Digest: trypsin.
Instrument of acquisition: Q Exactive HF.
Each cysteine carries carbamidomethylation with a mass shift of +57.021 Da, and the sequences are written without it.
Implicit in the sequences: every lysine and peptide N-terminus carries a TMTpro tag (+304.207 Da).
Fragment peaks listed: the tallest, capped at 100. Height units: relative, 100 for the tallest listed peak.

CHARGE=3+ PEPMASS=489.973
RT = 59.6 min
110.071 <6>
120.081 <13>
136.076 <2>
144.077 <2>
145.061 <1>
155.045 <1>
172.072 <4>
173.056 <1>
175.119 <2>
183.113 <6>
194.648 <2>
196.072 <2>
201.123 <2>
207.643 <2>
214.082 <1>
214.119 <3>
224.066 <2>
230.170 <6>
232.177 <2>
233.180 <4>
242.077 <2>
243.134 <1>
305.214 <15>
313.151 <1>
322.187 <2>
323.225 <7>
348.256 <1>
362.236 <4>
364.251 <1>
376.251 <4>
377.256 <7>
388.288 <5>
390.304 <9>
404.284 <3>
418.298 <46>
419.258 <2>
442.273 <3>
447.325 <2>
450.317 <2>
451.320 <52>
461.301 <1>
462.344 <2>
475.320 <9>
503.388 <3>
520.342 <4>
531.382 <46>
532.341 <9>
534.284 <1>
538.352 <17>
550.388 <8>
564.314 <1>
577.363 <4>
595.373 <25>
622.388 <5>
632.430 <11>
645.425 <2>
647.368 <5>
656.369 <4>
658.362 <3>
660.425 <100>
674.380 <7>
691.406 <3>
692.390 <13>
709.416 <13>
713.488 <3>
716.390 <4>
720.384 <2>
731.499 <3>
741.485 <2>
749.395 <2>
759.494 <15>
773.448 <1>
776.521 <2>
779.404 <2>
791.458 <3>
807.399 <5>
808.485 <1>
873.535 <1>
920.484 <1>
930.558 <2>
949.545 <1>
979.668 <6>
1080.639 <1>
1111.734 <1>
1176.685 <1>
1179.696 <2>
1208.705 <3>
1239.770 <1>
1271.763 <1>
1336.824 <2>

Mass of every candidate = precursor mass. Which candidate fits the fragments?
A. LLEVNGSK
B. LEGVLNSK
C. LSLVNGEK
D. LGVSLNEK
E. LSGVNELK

Candidate A, LLEVNGSK.

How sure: high
Marked peaks: 144.077 [NG-CO internal], 145.061 [GS internal], 172.072 [NG internal], 214.119 [VN internal], 243.134 [LE internal], 305.214 [whole tag], 390.304 [a1], 418.298 [b1], 451.320 [y1], 503.388 [a2], 520.342 [y2-H2O], 531.382 [b2], 538.352 [y2], 577.363 [y3-H2O], 595.373 [y3], 632.430 [a3], 660.425 [b3], 691.406 [y4-H2O], 692.390 [y4-NH3], 709.416 [y4], 731.499 [a4], 741.485 [b4-H2O], 759.494 [b4], 791.458 [y5-NH3], 808.485 [y5], 873.535 [b5], 930.558 [b6]